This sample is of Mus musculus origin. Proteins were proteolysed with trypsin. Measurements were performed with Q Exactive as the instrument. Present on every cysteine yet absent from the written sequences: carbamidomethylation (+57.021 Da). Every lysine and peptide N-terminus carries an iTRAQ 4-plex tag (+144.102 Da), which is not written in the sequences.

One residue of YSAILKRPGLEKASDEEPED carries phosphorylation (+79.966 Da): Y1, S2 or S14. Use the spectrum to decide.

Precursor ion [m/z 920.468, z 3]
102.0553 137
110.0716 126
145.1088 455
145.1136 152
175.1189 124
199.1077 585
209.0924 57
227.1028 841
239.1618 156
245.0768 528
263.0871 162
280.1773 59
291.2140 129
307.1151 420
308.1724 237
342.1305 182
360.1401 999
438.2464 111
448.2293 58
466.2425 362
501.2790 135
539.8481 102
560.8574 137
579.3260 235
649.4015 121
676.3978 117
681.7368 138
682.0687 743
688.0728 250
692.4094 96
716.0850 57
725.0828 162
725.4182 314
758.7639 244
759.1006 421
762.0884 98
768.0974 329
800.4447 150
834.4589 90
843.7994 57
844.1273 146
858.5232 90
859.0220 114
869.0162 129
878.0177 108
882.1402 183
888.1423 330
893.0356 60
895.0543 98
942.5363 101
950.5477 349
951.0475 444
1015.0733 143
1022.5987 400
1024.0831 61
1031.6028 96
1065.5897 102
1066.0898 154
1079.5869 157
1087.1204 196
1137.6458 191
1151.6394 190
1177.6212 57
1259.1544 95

With the modification on S14 there is a fit to b3 at 466.2425, b7^2+ at 560.8574 and b4 at 579.3260; with it on S2 there is not. For b1 at 308.1724, b3 at 466.2425 and b4 at 579.3260, S14 gives a match and placement on Y1 gives none. The answer is S14, corresponding to YSAILKRPGLEKAS[Phospho]DEEPED.

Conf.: 99%
Peak identities: 360.14 -> y3, 245.08 -> y2-18, 145.11 -> tag ion, 1022.60 -> b15-98^2+, 466.24 -> b3, 308.17 -> b1, 579.33 -> b4, 1087.12 -> b16-98^2+, 1151.64 -> b17-98^2+, 342.13 -> y3-18, 263.09 -> y2, 560.86 -> b7^2+, 102.06 -> E immonium, 438.25 -> a3, 895.05 -> b12^2+, 692.41 -> b5, 280.18 -> a1, 448.23 -> b3-18, 1177.62 -> y19-98^2+